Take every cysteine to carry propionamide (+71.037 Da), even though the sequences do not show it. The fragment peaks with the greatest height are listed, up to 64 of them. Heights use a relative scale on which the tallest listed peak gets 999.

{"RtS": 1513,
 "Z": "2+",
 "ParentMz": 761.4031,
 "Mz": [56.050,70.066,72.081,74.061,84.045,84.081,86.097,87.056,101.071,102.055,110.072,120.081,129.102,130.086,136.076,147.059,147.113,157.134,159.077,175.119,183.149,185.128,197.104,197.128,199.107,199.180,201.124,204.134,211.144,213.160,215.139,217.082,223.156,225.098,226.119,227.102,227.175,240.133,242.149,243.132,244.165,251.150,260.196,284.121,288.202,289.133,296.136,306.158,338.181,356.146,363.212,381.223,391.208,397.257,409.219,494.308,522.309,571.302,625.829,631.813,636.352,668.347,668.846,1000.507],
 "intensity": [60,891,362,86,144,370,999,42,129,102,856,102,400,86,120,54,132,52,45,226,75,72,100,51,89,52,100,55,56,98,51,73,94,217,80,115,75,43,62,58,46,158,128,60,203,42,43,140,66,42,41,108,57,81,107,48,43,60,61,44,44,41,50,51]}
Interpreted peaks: y1 +K at 147.113 | y2 +L at 260.196 | y3 +H at 397.257 | y4 +C at 571.302 | y8 at 1000.507 | y10^2 +HL at 625.829 | b2 +LA at 185.128 | b4 +SH at 409.219 | b5 +L at 522.309 | b6 +N at 636.352 | b11^2 at 631.813 | y1-H2O at 129.102 | y1-NH3 at 130.086 | b4-H2O at 391.208 | a2 at 157.134 | a3 at 244.165 | a4 at 381.223 | a5 at 494.308 | internal-ASH at 296.136 | internal-SHL at 338.181 | immonium K-NH3 at 84.081 | immonium L/I at 86.097 | immonium N at 87.056 | immonium H at 110.072
Match: LASHLNLAMCHLK
Conf.: 99%
Mass error: -2.6 ppm | Protein: Peptidyl-prolyl cis-trans isomerase FKBP4 (FKBP4, Q02790) | Location: 319-331 | Organism: Homo sapiens | Neutral mass: 1520.792 Da

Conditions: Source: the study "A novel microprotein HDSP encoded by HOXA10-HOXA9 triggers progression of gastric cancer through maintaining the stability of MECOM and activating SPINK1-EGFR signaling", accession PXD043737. The material is from Homo sapiens. Enzyme used for proteolysis: trypsin. Run on Q Exactive HF, fragmented with HCD.